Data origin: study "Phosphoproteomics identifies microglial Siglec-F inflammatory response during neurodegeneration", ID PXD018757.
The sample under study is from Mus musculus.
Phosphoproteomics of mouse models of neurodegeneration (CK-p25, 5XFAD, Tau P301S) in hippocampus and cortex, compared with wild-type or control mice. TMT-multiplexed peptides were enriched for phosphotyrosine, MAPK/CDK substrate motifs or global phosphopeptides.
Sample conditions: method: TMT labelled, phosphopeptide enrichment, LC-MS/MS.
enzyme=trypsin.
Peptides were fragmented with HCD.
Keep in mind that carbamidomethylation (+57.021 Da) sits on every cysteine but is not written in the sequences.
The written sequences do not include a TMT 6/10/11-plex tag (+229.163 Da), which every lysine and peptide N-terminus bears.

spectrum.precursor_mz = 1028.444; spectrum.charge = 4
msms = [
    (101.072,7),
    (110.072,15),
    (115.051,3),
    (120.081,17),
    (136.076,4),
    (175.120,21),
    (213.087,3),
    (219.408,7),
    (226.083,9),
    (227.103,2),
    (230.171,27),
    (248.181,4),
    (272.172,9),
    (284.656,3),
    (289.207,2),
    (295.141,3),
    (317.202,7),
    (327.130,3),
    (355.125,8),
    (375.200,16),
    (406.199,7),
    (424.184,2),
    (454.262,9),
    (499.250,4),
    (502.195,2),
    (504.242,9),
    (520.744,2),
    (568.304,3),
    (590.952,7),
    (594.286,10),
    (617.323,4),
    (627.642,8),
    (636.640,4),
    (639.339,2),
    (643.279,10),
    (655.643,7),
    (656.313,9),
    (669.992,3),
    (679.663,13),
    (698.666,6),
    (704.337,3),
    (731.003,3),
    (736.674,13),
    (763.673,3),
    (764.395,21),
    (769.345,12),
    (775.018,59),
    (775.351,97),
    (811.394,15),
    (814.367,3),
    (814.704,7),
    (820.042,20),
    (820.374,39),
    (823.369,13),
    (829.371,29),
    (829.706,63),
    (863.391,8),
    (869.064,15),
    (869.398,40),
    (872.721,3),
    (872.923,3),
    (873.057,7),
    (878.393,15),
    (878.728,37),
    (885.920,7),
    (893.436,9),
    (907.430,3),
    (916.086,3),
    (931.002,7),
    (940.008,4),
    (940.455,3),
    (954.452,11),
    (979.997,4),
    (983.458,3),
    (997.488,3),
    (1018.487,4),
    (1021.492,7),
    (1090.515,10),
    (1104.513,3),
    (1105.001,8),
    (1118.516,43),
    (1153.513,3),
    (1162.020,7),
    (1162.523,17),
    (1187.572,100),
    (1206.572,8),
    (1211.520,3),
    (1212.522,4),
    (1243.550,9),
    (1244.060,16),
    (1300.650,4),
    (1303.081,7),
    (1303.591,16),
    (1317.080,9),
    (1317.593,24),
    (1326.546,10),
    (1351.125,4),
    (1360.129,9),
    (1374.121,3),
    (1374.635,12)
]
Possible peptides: {"SHGGAGDNGGGDDSKHGAGDDY[Phospho]FIPS[Phospho]QEFLEAER": "99%"}
Molecular formula: C162[13C]8H252N46[15N]2O67P2
Bonds covered: 21 of 33
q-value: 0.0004
Protein's organism: Mus musculus
Measured neutral mass: 4109.747 Da
Order taken from the database: G6-D7, N8-D12, S14-K15, G19-D20, Y22-I24, P25-S26, A32-E33
Interpreted peaks: 101.072 immonium Q, 110.072 immonium H, 120.081 immonium F, 136.076 immonium Y, 175.120 y1, 230.171 tag ion, 284.656 b4(2+), 289.207 a1, 317.202 b1, 375.200 y3, 406.199 b7(2+), 454.262 b2, 504.242 y4, 568.304 b4, 590.952 b15(3+), 594.286 y10-H3PO4(2+), 617.323 y5, 636.640 b16(3+), 639.339 b5, 643.279 y10(2+), 655.643 b17(3+), 736.674 b20(3+), 764.395 y6, 775.018 b21(3+), 775.351 b21(3+) 13C, 811.394 b7, 885.920 b15(2+), 893.436 y7, 907.430 b8-H2O, 954.452 b16(2+), 1018.487 b18(2+), 1021.492 y8, 1090.515 y9-H3PO4, 1104.513 b20(2+), 1153.513 b21-NH3(2+), 1162.020 b21(2+), 1162.523 b21(2+) 13C, 1187.572 y10-H3PO4, 1211.520 b12, 1212.522 b12 13C, 1300.650 y11-H3PO4, 1326.546 b13